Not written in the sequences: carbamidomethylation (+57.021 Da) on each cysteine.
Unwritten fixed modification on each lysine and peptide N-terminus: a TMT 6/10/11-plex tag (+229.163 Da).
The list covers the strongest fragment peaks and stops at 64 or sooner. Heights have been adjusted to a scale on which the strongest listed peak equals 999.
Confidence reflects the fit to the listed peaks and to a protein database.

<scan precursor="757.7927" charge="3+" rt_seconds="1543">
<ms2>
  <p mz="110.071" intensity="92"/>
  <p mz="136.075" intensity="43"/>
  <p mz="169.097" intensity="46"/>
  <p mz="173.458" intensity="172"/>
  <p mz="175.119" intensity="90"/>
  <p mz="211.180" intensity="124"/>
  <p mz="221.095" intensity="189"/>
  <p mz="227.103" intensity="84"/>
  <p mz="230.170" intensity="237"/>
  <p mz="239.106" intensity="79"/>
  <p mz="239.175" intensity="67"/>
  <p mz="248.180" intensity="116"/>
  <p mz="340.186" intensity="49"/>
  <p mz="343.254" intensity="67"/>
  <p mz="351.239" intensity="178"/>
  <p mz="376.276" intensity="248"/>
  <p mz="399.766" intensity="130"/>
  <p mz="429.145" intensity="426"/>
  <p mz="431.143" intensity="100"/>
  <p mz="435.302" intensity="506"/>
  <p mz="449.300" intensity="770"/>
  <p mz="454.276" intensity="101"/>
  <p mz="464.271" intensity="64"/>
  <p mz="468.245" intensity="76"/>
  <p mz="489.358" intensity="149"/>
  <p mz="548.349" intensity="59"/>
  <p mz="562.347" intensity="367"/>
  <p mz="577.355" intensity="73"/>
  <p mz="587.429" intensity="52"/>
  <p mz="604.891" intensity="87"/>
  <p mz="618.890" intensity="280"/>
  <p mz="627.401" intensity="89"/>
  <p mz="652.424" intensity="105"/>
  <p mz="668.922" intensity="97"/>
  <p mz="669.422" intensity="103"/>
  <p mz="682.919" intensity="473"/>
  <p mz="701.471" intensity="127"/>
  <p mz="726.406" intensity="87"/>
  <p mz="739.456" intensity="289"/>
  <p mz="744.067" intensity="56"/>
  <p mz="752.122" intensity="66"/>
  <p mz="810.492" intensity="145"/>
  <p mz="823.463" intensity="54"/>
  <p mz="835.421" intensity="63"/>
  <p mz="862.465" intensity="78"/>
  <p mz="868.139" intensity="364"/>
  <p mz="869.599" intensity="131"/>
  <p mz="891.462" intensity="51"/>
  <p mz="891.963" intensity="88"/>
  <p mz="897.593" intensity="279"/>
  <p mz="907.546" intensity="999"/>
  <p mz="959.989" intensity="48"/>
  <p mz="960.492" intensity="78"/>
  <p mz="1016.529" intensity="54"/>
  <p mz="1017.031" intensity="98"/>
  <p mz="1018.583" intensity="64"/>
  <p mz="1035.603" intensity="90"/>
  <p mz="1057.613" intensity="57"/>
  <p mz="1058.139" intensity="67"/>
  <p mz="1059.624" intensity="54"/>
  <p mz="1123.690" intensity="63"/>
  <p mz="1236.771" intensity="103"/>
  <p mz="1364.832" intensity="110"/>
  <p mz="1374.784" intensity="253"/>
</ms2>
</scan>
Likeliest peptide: KNPVPELQPASYLK
Reliability: near certain
Runners-up: nothing close
Molecular formula: C97[13C]12H178N21[15N]3O27; Theoretical neutral mass: 2270.3607 Da; Mass error: -1.9 ppm; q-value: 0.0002; Source protein: EF-hand domain-containing family member C2 (EFHC2, Q5JST6); Measured neutral mass: 2270.356 Da; Order not fixed by the main ion series: P5-E6
Peak identities: y6 = 907.546, b4++ = 449.300, b8++ = 682.919, b6++ = 562.347, y4 = 739.456, b7++ = 618.890, b4 = 897.593, y10 = 1374.784, y1 = 376.276, cleaved tag = 230.170, b2++ = 351.239, y2 = 489.358, y5 = 810.492, a4 = 869.599, b3++ = 399.766, b2 = 701.471, b8 = 1364.832, y3 = 652.424, b7 = 1236.771, y6++ = 454.276, y7 = 1035.603, internal PE = 227.103, internal PELQ = 468.245, prec-NH3+++ = 752.122, y7-NH3 = 1018.583, b6 = 1123.690, b1 = 587.429, internal PEL = 340.186, internal PA = 169.097, immonium Y = 136.075

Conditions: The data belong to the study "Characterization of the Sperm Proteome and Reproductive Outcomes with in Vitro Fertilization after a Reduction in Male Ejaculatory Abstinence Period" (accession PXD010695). The material is from Homo sapiens. The sample: material: sperm from semen; clinical group: normal. The peptides come from proteins digested with trypsin. Instrument: Orbitrap Fusion, HCD.